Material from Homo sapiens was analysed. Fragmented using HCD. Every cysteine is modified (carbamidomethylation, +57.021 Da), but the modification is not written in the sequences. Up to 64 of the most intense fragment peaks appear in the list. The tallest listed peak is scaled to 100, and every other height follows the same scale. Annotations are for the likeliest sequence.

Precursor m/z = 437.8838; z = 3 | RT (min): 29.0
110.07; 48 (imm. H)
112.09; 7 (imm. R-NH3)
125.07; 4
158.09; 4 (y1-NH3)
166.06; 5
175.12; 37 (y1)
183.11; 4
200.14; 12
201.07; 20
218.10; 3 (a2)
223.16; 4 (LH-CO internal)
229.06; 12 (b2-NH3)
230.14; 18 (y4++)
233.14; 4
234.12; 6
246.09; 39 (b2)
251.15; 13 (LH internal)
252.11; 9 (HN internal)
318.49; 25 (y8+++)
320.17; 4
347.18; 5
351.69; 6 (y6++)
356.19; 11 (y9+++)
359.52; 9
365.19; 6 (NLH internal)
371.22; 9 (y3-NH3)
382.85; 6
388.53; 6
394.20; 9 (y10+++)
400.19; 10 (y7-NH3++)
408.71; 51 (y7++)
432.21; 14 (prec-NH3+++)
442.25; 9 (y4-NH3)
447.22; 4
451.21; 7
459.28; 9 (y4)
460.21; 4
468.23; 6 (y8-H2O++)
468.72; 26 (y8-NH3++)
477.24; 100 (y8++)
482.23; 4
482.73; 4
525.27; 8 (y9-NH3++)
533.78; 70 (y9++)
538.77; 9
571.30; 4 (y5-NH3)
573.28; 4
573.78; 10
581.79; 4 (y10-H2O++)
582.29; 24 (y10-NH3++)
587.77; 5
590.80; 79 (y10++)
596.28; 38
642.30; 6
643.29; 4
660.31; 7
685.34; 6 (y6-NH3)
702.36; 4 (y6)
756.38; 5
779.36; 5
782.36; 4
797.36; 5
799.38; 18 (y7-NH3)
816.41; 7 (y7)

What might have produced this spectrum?
MNLHNNEAGRR, confident, 99%